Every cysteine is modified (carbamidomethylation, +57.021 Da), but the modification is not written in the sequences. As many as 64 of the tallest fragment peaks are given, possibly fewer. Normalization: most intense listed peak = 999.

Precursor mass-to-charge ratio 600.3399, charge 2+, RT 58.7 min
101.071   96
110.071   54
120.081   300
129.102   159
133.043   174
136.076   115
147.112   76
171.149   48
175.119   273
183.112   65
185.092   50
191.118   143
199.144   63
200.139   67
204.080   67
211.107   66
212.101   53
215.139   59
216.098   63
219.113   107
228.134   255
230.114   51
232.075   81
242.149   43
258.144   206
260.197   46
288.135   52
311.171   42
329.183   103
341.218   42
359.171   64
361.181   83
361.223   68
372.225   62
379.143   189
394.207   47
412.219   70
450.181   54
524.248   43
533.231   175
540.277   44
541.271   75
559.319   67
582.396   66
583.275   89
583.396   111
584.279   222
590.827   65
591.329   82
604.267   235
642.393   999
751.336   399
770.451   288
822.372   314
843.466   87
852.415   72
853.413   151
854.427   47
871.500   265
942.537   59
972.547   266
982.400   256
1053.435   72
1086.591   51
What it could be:
* LNTTQPAISVR - secure
Calculated mass: 1198.6670 Da
Mass error: -1.4 ppm
Order taken from the database: P6-I8, S9-V10
Interpreted peaks:
101.071   96 (Q immonium)
110.071   54 (n/a)
120.081   300 (n/a)
129.102   159 (n/a)
133.043   174 (n/a)
136.076   115 (n/a)
147.112   76 (n/a)
171.149   48 (n/a)
175.119   273 (y1)
183.112   65 (n/a)
185.092   50 (n/a)
191.118   143 (n/a)
199.144   63 (n/a)
200.139   67 (a2)
204.080   67 (n/a)
211.107   66 (b2-NH3)
212.101   53 (n/a)
215.139   59 (n/a)
216.098   63 (n/a)
219.113   107 (n/a)
228.134   255 (b2)
230.114   51 (n/a)
232.075   81 (n/a)
242.149   43 (n/a)
258.144   206 (n/a)
260.197   46 (n/a)
288.135   52 (n/a)
311.171   42 (b3-H2O)
329.183   103 (b3)
341.218   42 (n/a)
359.171   64 (n/a)
361.181   83 (n/a)
361.223   68 (y3)
372.225   62 (n/a)
379.143   189 (n/a)
394.207   47 (n/a)
412.219   70 (b4-H2O)
450.181   54 (n/a)
524.248   43 (n/a)
533.231   175 (n/a)
540.277   44 (b5-H2O)
541.271   75 (n/a)
559.319   67 (n/a)
582.396   66 (n/a)
583.275   89 (n/a)
583.396   111 (n/a)
584.279   222 (n/a)
590.827   65 (n/a)
591.329   82 (n/a)
604.267   235 (n/a)
642.393   999 (y6)
751.336   399 (n/a)
770.451   288 (y7)
822.372   314 (n/a)
843.466   87 (n/a)
852.415   72 (n/a)
853.413   151 (n/a)
854.427   47 (n/a)
871.500   265 (y8)
942.537   59 (n/a)
972.547   266 (y9)
982.400   256 (n/a)
1053.435   72 (n/a)
1086.591   51 (y10)
Further peaks fit a co-eluting peptide: FACAFAGDGER (2+, m/z 600.76): b2 219.113, y3 361.181, b3 379.143, b4 450.181, y5 533.231, y6 604.267, y7 751.336, y8 822.372, y9 982.400, y10 1053.435

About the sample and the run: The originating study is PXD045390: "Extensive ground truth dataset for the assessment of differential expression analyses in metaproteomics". Digestion: trypsin. Fragmentation by HCD; spectra measured on Orbitrap Exploris 480.